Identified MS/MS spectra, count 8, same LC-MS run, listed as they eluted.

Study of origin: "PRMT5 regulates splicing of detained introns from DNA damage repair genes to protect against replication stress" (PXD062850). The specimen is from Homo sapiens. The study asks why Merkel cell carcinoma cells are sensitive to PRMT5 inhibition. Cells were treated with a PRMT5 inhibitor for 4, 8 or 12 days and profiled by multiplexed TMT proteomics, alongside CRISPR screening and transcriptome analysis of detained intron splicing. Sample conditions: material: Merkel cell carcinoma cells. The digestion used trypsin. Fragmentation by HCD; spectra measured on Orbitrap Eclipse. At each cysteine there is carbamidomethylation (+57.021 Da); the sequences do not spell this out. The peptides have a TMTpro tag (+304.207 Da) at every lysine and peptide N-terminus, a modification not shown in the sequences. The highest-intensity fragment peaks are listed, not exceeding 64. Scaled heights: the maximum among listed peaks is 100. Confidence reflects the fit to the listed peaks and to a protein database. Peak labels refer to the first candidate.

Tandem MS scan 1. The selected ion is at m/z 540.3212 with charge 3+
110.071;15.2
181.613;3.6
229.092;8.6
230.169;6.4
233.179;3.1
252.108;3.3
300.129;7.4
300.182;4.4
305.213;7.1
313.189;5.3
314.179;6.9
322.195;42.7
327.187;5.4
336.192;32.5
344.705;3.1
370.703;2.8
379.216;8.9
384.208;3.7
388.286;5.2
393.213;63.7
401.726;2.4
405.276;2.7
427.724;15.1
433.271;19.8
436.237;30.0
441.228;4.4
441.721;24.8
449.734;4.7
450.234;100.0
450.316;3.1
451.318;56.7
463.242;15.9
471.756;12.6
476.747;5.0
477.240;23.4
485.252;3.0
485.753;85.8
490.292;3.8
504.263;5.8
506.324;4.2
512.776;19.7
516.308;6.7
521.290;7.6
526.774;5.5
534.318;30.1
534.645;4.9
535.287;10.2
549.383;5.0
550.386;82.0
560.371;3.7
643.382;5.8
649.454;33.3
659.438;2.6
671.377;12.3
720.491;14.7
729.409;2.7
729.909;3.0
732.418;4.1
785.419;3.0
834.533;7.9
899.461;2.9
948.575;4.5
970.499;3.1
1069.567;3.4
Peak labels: imm. H = 110.07, int NN = 229.09, int HN = 252.11, int NNA = 300.13, tag ion = 305.21, b3-H2O++ = 327.19, b3++ = 336.19, b4-H2O++ = 384.21, b4++ = 393.21, a1 = 405.28, b1 = 433.27, b5-H2O++ = 441.23, b5-NH3++ = 441.72, b5++ = 450.23, y1 = 451.32, b6-H2O++ = 476.75, b6-NH3++ = 477.24, b6++ = 485.75, a2 = 506.32, b2-H2O = 516.31, b7-NH3++ = 526.77, b2 = 534.32, parent-NH3+++ = 534.65, b7++ = 535.29, y2 = 550.39, a3 = 643.38, y3 = 649.45, b3 = 671.38, y4 = 720.49, b4 = 785.42, y5 = 834.53, b5 = 899.46, y6 = 948.58, b6 = 970.50, b7 = 1069.57
What it could be:
- QTHNNAVVK (0.99)
Modifications: only the fixed ones; Source protein: Hexokinase-1 (HK1, P19367); Location: 502-510; Residues whose order the peaks leave open: none

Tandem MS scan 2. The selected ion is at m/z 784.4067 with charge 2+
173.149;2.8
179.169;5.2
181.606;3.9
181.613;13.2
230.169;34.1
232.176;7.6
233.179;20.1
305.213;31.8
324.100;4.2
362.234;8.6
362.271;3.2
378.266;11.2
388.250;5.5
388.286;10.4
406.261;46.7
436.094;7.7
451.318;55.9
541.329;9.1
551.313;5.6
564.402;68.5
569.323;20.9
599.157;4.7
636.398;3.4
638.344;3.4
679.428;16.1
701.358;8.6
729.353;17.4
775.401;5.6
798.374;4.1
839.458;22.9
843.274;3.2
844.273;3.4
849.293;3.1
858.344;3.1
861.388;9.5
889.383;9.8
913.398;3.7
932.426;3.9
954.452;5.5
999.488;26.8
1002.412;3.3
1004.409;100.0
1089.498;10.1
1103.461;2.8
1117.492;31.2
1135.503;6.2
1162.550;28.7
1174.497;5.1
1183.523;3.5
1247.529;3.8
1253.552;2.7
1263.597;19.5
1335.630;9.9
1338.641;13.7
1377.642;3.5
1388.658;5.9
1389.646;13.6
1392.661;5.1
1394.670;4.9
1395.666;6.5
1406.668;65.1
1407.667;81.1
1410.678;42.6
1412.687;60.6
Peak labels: tag ion = 305.21, int YC = 324.10, a1 = 378.27, b1 = 406.26, int CCD = 436.09, y1 = 451.32, a2 = 541.33, b2-H2O = 551.31, y2 = 564.40, b2 = 569.32, int YCCD = 599.16, y3 = 679.43, a3 = 701.36, b3 = 729.35, parent-H2O++ = 775.40, y4 = 839.46, a4 = 861.39, b4 = 889.38, y5 = 999.49, b5 = 1004.41, a6 = 1089.50, b6 = 1117.49, y6 = 1162.55
What it could be:
- TYCCDLK (0.99)
Modifications: only the fixed ones; Source protein: Mitochondrial carrier homolog 2 (MTCH2, Q9Y6C9); Location: 294-300; Residues whose order the peaks leave open: none

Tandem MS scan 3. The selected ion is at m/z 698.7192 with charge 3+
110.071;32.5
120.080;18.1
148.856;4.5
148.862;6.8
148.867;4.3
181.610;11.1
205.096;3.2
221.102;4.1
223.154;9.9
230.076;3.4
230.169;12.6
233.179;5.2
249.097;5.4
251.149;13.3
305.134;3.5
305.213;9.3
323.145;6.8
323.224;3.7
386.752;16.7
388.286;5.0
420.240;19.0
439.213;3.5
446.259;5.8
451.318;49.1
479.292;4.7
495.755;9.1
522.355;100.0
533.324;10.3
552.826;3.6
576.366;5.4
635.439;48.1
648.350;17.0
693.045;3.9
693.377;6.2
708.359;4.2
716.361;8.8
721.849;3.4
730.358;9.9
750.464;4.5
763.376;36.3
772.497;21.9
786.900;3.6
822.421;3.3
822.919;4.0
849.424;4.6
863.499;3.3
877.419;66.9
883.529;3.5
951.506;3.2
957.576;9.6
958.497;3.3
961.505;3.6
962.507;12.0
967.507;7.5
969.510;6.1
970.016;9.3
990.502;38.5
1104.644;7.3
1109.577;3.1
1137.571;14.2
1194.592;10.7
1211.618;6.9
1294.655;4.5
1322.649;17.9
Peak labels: imm. H = 110.07, imm. F = 120.08, int FG = 205.10, int HL-CO = 223.15, int DN = 230.08, int HL = 251.15, tag ion = 305.21, int GQH = 323.15, y4++ = 386.75, b1 = 420.24, y1 = 451.32, y6++ = 479.29, y2 = 522.36, b2 = 533.32, y7++ = 552.83, y3 = 635.44, b3 = 648.35, parent-NH3+++ = 693.05, parent-NH3+++ 13C = 693.38, b10-NH3++ = 721.85, b10++ = 730.36, b4 = 763.38, y4 = 772.50, b11++ = 786.90, b12++ = 822.42, b12++ 13C = 822.92, a5 = 849.42, b5 = 877.42, y5-NH3 = 883.53, y6 = 957.58, a6 = 962.51, b6 = 990.50, y7 = 1104.64, a7 = 1109.58, b7 = 1137.57, b8 = 1194.59, a9 = 1294.66, b9 = 1322.65
What it could be:
- DLDDNLFGQHLAK (0.99)
Modifications: only the fixed ones; Source protein: Torsin-1A (TOR1A, O14656); Location: 64-76; Residues whose order the peaks leave open: none

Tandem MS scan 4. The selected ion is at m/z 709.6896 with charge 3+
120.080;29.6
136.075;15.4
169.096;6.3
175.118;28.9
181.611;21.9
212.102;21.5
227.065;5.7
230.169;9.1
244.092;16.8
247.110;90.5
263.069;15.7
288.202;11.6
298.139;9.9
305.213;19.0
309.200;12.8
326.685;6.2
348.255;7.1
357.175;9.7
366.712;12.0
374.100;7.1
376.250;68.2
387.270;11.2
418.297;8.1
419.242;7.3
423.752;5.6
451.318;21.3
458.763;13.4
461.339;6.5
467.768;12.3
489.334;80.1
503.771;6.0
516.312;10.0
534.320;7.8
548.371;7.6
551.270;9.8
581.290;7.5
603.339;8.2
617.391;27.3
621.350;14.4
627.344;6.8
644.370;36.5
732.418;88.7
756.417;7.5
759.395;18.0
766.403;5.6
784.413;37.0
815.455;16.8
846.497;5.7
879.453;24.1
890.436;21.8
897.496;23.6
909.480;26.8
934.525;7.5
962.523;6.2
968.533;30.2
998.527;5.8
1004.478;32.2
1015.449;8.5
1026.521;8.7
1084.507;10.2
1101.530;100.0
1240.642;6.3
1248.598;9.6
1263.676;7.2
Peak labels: imm. F = 120.08, y1 = 175.12, int PN = 212.10, int QD = 244.09, int DM[+15.9949] = 263.07, y2 = 288.20, tag ion = 305.21, a1 = 348.26, int IQD = 357.18, b1 = 376.25, y3 = 387.27, a2 = 461.34, b2 = 489.33, y4 = 516.31, y9++ = 551.27, b3 = 617.39, y5-NH3 = 627.34, y5 = 644.37, b4 = 732.42, y6 = 759.40, b5-CH4SO = 815.46, b5 = 879.45, y7 = 890.44, b6-CH4SO = 962.52, a6 = 998.53, y8 = 1004.48, b6 = 1026.52, y9-NH3 = 1084.51, y9 = 1101.53, y10 = 1248.60
What it could be:
- AIQDM[+15.9949]FPNMDQEVIR (0.99)
Modifications: oxidation on M5; Source protein: Toll-interacting protein (TOLLIP, Q9H0E2); Location: 236-250; Residues whose order the peaks leave open: none

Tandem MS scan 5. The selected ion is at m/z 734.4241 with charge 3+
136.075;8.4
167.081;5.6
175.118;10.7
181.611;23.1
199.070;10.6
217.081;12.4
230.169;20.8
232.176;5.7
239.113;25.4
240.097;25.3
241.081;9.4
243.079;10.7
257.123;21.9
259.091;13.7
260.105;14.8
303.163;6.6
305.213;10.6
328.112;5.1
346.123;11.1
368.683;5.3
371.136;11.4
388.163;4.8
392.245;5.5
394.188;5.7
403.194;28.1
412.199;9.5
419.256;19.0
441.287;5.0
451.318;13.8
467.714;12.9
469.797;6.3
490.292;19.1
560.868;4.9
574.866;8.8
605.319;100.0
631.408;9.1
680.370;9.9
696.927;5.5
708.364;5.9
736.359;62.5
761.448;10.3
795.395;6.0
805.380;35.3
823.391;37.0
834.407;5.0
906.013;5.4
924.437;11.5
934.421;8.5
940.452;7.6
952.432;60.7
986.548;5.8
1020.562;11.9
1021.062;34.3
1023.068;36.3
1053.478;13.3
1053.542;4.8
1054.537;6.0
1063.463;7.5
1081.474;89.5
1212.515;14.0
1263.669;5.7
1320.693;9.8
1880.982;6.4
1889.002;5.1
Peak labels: imm. Y = 136.08, y1 = 175.12, tag ion = 305.21, b1 = 392.25, b3++ = 441.29, b4++ = 469.80, b6++ = 574.87, b7++ = 631.41, y5 = 680.37, b8++ = 696.93, b9++ = 761.45, y7 = 940.45, y8 = 1053.54, y8 13C = 1054.54, y10 = 1263.67, y11 = 1320.69
What it could be:
- SGKGPILMELQTYR (0.90)
Modifications: only the fixed ones; Residues whose order the peaks leave open: G2-K3, P5-I6, L10-Y13

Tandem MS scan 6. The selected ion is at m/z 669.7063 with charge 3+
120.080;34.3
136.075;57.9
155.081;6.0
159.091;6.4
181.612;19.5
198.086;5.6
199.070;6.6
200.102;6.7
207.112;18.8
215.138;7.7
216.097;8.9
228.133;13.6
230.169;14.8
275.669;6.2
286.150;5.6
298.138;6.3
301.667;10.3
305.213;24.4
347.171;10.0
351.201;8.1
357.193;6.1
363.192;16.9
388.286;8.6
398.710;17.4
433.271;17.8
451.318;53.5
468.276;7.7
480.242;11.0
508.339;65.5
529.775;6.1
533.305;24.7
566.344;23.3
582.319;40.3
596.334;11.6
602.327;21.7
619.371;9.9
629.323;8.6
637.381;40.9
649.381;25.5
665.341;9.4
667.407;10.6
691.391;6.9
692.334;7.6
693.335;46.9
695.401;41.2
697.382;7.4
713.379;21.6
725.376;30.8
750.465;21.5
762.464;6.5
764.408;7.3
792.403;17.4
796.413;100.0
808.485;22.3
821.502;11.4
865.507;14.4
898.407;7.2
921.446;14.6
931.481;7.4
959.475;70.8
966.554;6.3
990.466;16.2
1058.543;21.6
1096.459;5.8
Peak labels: imm. Y = 136.08, int QA = 200.10, int VQ = 228.13, tag ion = 305.21, b1 = 433.27, y1 = 451.32, y2 = 508.34, b2 = 596.33, y3-H2O = 619.37, y3 = 637.38, a3 = 697.38, b3 = 725.38, y4 = 750.47, b4 = 796.41, y5 = 821.50, a5 = 931.48, b5 = 959.48, b6 = 1058.54
What it could be:
- QYEAYVQALEGK (0.99)
Modifications: only the fixed ones; Source protein: Pre-mRNA-splicing regulator WTAP (WTAP, Q15007); Location: 32-43; Residues whose order the peaks leave open: none

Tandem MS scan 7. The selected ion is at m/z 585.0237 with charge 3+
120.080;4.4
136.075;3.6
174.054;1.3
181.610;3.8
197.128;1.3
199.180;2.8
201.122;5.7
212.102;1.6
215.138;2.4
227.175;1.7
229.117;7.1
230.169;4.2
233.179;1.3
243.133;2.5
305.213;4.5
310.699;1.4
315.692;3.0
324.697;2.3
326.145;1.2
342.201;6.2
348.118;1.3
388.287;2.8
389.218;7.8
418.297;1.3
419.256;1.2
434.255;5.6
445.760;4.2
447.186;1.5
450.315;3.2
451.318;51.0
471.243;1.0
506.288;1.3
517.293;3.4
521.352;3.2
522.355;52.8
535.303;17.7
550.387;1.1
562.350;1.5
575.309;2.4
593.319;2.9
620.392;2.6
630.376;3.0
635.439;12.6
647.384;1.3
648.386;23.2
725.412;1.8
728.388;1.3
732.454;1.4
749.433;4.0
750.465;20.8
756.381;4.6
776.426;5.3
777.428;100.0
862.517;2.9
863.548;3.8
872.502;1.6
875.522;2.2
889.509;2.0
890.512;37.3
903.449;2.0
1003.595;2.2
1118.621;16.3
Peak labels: int TI-H2O = 197.13, int II-CO = 199.18, int ID-CO = 201.12, int TI = 215.14, int II = 227.18, int ID = 229.12, int IE = 243.13, tag ion = 305.21, int IID = 342.20, b1 = 434.26, y1 = 451.32, int EIID = 471.24, b2-H2O = 517.29, y2 = 522.36, b2 = 535.30, a3 = 620.39, b3-H2O = 630.38, y3 = 635.44, b3 = 648.39, y4-H2O = 732.45, a4 = 749.43, y4 = 750.47, b4 = 777.43, a5 = 862.52, y5 = 863.55, b5-H2O = 872.50, b5 = 890.51, b6 = 1003.60, b7 = 1118.62
What it could be:
- ETIEIIDLAK (0.99)
Modifications: only the fixed ones; Source protein: Kinesin-like protein KIF21A (KIF21A, Q7Z4S6); Location: 533-542; Residues whose order the peaks leave open: none

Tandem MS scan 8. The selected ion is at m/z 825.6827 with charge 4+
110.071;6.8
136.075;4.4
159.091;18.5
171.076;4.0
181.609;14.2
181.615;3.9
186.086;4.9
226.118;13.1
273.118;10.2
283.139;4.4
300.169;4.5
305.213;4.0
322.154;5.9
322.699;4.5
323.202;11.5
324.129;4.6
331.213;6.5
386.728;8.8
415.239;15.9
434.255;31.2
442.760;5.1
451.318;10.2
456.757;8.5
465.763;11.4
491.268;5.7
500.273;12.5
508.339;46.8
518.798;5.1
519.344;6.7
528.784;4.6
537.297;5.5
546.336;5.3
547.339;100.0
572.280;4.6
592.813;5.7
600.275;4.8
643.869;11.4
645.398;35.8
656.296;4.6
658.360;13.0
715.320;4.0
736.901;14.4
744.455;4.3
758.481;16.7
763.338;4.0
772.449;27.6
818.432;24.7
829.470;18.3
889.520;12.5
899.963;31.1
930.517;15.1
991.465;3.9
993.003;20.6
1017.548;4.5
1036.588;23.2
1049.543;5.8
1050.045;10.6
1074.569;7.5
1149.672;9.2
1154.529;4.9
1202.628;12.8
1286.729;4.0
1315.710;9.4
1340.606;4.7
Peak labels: imm. H = 110.07, imm. Y = 136.08, imm. W = 159.09, int QG = 186.09, int PQ = 226.12, int SGQ = 273.12, int PQG = 283.14, int LW = 300.17, tag ion = 305.21, y3++ = 323.20, int GEH = 324.13, b1 = 434.26, y1 = 451.32, y2 = 508.34, y6++ = 518.80, a2 = 519.34, b2 = 547.34, y8++ = 643.87, y3 = 645.40, y10++ = 736.90, a4 = 744.46, y4 = 758.48, b4 = 772.45, y11++ = 818.43, b5 = 829.47, y5 = 889.52, y12++ = 899.96, b6 = 930.52, y13++ = 993.00, b7 = 1017.55, y6 = 1036.59, y14++ = 1049.54, y14++ 13C = 1050.05, b8 = 1074.57, y7 = 1149.67, b9 = 1202.63, y8 = 1286.73, b10 = 1315.71
What it could be:
- ELPQGTSGQLWYYGEHLFMLHGK (0.99)
Modifications: only the fixed ones; Source protein: Nucleolar protein 11 (NOL11, Q9H8H0); Location: 302-324; Residues whose order the peaks leave open: P3-Q4, G14-E15